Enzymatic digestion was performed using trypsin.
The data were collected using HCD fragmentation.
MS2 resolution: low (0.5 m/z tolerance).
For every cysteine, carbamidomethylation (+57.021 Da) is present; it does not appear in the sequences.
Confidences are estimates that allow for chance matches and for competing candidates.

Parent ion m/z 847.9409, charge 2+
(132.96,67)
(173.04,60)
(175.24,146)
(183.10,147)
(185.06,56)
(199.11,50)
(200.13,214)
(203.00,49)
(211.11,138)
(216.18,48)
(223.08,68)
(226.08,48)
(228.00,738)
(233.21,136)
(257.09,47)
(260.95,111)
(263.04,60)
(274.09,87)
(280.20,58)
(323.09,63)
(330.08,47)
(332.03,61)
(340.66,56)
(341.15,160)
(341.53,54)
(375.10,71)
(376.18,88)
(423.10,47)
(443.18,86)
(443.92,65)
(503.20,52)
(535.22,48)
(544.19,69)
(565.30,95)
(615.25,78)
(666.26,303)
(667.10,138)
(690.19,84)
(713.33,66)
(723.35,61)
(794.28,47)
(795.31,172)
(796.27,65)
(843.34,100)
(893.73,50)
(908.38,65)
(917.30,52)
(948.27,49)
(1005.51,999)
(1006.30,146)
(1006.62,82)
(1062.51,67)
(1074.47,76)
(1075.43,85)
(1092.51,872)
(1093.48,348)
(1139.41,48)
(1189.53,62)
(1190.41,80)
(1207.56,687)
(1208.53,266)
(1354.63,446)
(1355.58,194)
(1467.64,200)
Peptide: INLFDSPLETQYVR
Conf.: 0.99
Precursor error: -0.2 ppm; Explained intensity: 73%; Backbone bonds with an ion: 11 of 13; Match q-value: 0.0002; Neutral mass: 1693.867 Da; Residues whose order the peaks leave open: I1-N2, Q11-Y12
Peak assignments: 175.24 y1, 200.13 a2, 211.11 b2-NH3, 228.00 b2, 257.09 y2-NH3, 274.09 y2, 323.09 b3-H2O, 341.15 b3, 503.20 y8++, 565.30 y4, 666.26 y5, 667.10 y5 13C, 690.19 b6, 795.31 y6, 796.27 y6 13C, 908.38 y7, 1005.51 y8, 1074.47 y9-H2O, 1075.43 y9-NH3, 1092.51 y9, 1093.48 y9 13C, 1189.53 y10-H2O, 1190.41 y10-NH3, 1207.56 y10, 1208.53 y10 13C, 1354.63 y11, 1355.58 y11 13C, 1467.64 y12